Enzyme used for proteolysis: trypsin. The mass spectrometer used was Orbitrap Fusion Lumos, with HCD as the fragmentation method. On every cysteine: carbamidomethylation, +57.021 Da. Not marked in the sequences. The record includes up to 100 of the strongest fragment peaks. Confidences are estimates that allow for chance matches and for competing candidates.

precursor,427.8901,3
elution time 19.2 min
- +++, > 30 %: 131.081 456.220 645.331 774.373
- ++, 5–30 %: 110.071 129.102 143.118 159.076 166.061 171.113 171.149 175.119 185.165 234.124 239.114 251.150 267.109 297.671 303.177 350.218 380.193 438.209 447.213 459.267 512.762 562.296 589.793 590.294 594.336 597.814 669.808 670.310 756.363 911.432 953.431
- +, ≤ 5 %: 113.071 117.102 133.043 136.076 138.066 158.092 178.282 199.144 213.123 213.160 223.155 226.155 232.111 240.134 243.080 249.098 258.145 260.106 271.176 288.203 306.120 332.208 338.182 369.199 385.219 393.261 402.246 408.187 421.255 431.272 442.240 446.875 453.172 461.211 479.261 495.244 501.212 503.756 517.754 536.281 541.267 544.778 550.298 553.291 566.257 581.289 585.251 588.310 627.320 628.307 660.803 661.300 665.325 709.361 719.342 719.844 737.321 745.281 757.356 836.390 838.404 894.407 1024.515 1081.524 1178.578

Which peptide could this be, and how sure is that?
#1 SAVLHEGEGNIR [99%]

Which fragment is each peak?
175.119 = y1+, 288.203 = y2+, 402.246 = y3+, 459.267 = y4+, 588.310 = y5+, 645.331 = y6+, 774.373 = y7+, 911.432 = y8+, 456.220 = y8++, 1024.515 = y9+, 512.762 = y9++, 562.296 = y10++, 597.814 = y11++, 159.076 = b2+, 258.145 = b3+, 158.092 = y1-NH3+, 271.176 = y2-NH3+, 385.219 = y3-NH3+, 442.240 = y4-NH3+, 627.320 = y6-H2O+, 628.307 = y6-NH3+, 756.363 = y7-H2O+, 894.407 = y8-NH3+, 447.213 = y8-H2O++, 503.756 = y9-H2O++, 553.291 = y10-H2O++, 240.134 = b3-H2O+, 131.081 = a2+, 143.118 = int. AV-CO, 171.113 = int. AV, 185.165 = int. VL-CO, 213.160 = int. VL, 223.155 = int. LH-CO, 239.114 = int. HE-CO, 249.098 = int. HE-H2O, 251.150 = int. LH, 267.109 = int. HE, 350.218 = int. VLH, 380.193 = int. LHE, 421.255 = int. AVLH, 453.172 = int. HEGE, 479.261 = int. VLHE, 110.071 = immonium H

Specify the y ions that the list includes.
y1, y2, y3, y4, y5, y6, y7, y8, y9, y10 and y11.

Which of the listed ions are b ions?
b2 and b3.